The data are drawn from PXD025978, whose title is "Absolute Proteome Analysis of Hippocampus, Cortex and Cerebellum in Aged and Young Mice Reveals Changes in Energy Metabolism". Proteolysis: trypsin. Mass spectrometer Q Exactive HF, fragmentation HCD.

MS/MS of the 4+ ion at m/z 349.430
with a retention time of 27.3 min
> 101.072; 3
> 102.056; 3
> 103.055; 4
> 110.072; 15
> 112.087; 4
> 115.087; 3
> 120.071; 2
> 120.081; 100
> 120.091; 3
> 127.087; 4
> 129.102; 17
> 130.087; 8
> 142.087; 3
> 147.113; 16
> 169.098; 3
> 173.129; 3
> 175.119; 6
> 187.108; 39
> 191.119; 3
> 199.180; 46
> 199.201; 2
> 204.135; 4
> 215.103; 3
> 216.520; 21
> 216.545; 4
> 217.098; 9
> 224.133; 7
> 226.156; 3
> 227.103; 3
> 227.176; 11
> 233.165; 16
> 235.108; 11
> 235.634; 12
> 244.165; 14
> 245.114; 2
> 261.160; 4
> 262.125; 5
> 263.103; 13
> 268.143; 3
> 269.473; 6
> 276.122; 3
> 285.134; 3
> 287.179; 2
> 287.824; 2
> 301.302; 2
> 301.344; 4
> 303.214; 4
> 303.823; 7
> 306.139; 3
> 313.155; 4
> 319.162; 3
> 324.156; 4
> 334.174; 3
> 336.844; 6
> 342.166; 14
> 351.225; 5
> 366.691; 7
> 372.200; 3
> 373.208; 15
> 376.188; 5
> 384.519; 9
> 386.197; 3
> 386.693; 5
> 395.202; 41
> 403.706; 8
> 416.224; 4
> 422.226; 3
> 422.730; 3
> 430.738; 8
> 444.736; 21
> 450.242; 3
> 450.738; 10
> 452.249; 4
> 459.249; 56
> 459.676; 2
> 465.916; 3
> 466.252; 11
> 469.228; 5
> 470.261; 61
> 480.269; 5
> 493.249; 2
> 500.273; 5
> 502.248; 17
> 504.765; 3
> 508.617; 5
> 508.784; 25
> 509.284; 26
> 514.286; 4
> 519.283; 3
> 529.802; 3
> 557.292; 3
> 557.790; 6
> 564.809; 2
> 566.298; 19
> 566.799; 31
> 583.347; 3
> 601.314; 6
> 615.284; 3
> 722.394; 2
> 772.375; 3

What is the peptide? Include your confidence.
HFEHVRMVDPK, 99%

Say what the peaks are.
{"y1": 147.113, "y2": 244.165, "y6 2+": 373.208, "b2": 285.134, "b4 2+": 276.122, "b6 2+": 403.706, "b6 3+": 269.473, "b7 2+": 469.228, "b7 3+": 313.155, "b9 3+": 384.519, "y1-H2O": 129.102, "y1-NH3": 130.087, "y2-H2O": 226.156, "y3-NH3": 342.166, "int RMVD": 502.248, "immonium E": 102.056, "immonium H": 110.072, "immonium R-NH3": 112.087, "immonium F": 120.081}

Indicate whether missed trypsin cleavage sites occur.
1 found, after R6.

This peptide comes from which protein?
Amyloid-beta precursor protein (App, P12023), residues 511 to 521.

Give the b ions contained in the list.
b2, b4, b6, b7 and b9.

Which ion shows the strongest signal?
mz=120.081; ion=immonium F; description=the immonium ion of phenylalanine